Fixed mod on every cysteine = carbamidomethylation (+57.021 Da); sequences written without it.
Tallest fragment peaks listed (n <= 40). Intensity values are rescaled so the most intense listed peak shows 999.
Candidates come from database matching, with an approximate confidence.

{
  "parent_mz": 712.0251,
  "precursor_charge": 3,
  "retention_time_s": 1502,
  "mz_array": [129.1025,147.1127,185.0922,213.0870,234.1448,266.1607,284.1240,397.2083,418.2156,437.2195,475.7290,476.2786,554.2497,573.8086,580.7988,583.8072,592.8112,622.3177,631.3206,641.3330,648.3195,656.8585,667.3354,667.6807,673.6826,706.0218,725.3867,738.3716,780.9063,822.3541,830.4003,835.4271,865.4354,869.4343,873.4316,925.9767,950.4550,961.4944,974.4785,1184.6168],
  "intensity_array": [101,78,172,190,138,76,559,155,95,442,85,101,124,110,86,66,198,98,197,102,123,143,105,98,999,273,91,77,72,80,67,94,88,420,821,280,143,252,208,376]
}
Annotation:
y1-H2O 129.1025
y1 147.1127
a2 185.0922
b2 213.0870
y2 234.1448
int HK 266.1607
b3 284.1240
b4 397.2083
y8++ 437.2195
b8++ 475.7290
int CQHK 554.2497
b10++ 580.7988
y11-H2O++ 583.8072
y11++ 592.8112
b11-H2O++ 622.3177
b11++ 631.3206
y17+++ 641.3330
y6 648.3195
y12++ 656.8585
y18+++ 673.6826
prec-H2O+++ 706.0218
y13++ 725.3867
y14-NH3++ 780.9063
b7 822.3541
y15++ 869.4343
y8 873.4316
y16++ 925.9767
b8 950.4550
y17++ 961.4944
y9 974.4785
y11 1184.6168
ID: DPALCQHKPLTPQGDELSK - confident, 99%
Modified residues: only the fixed ones
Mass error: +0.5 ppm
Share of listed intensity explained: 90%
Backbone bonds with an ion: 12 of 18
Neutral mass: 2133.053 Da

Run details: The sample: run type: standard. Tandem mass spectra were obtained by HCD. No biological sample was used; the peptides were synthesised.